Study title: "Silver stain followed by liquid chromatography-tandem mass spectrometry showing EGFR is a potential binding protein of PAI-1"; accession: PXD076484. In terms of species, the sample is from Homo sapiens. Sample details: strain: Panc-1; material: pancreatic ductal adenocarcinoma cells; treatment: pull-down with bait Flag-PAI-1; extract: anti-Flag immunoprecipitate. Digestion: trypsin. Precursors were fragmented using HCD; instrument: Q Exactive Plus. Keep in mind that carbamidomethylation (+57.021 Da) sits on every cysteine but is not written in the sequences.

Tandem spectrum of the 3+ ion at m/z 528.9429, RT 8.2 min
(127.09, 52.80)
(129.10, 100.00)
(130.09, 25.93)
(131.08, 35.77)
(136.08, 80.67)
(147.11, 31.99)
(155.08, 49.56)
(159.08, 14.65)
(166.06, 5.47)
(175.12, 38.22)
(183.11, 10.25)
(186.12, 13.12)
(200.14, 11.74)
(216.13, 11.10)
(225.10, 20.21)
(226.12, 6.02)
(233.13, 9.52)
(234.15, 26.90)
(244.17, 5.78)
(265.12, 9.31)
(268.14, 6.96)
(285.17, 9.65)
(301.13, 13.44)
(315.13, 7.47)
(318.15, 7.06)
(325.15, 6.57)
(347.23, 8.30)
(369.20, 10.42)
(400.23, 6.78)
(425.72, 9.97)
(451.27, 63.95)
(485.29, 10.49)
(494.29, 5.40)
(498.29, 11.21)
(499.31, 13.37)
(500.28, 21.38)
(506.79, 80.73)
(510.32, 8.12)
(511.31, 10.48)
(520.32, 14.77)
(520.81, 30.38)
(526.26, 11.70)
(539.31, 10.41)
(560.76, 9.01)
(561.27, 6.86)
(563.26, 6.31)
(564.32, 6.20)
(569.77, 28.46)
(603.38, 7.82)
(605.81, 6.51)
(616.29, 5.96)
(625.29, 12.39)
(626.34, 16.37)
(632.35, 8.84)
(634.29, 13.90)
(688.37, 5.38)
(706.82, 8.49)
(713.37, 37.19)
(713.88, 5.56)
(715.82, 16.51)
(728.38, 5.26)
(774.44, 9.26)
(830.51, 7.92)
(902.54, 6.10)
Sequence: SAYHSHKDQALLSK
ID confidence: 0.99
PTMs: none
Molecular formula: C69H109N21O22
Monoisotopic mass: 1583.8056 Da
Precursor error: +0.8 ppm
Explained intensity: 32%
Backbone bonds with an ion: 8 of 13
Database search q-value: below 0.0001
Observed mass: 1583.807 Da
Residues the ladder does not order: S1-A2, H4-H6, D8-A10
Fragment assignments: 147.11 [y1], 234.15 [y2], 347.23 [y3], 774.44 [y7], 902.54 [y8], 632.35 [y11 2+], 713.88 [y12 2+], 159.08 [b2], 563.26 [b10 2+], 129.10 [y1-H2O], 130.09 [y1-NH3], 216.13 [y2-H2O], 131.08 [a2], 315.13 [internal DQA], 136.08 [immonium Y]
Probably mixed in: GPYESGSGHSSGLGHR (3+, m/z 528.91): 155.08 [b2], 175.12 [y1], 318.15 [b3], 369.20 [y3], 539.31 [y5], 713.37 [y7]